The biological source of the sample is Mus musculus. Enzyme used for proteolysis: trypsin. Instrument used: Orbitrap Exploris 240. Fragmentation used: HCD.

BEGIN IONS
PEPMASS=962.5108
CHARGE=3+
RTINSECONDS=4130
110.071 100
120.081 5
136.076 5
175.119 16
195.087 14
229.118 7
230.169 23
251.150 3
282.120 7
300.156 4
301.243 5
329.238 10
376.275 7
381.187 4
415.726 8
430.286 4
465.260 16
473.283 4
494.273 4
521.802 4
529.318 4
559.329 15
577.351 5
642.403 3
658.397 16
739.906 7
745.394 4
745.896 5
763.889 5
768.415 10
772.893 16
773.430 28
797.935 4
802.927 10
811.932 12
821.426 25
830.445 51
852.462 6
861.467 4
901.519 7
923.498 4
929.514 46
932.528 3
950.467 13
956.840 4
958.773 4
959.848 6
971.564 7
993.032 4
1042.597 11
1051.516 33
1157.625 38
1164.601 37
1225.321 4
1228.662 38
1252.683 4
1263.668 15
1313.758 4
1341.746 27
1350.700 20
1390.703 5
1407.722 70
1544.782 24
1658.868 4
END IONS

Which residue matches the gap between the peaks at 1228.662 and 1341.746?
The distance between the peaks is 113.084, which fits the residue mass of leucine or isoleucine (L/I), 113.084.

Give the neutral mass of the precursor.
Using (m/z − 1.00728) × 3, the mass is 2884.511 Da.

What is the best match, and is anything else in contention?
(+229.16)-VTEVDGVLDALHGSVLTEGQYQAVR, 99%

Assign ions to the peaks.
110.071 is immonium H; 136.076 is immonium Y; 175.119 is y1; 195.087 is int HG; 229.118 is int EV; 230.169 is intact tag; 251.150 is int LH; 282.120 is int HGS; 300.156 is int LDA; 301.243 is a1; 329.238 is b1; 381.187 is int HGSV; 430.286 is b2; 473.283 is y4; 559.329 is b3; 658.397 is b4; 739.906 is b12++; 763.889 is y14-H2O++; 768.415 is b13++; 772.893 is y14++; 773.430 is b5; 802.927 is b14-H2O++; 811.932 is b14++; 821.426 is y7; 830.445 is b6; 852.462 is b15-H2O++; 861.467 is b15++; 901.519 is a7; 929.514 is b7; 950.467 is y8; 956.840 is prec-NH3+++; 1042.597 is b8; 1051.516 is y9; 1157.625 is b9; 1164.601 is y10; 1228.662 is b10; 1263.668 is y11; 1313.758 is a11; 1341.746 is b11; 1350.700 is y12; 1390.703 is y13-NH3; 1407.722 is y13; 1544.782 is y14

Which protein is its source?
Apoptosis-associated speck-like protein containing a CARD (Pycard, Q9EPB4), residues 124 to 148.

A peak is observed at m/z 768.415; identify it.
The ion b13++ gives the peak at m/z 768.415; it corresponds to the first 13 residues (VTEVDGVLDALHG), charge 2+.

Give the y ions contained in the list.
y1, y4, y7, y8, y9, y10, y11, y12, y13 and y14.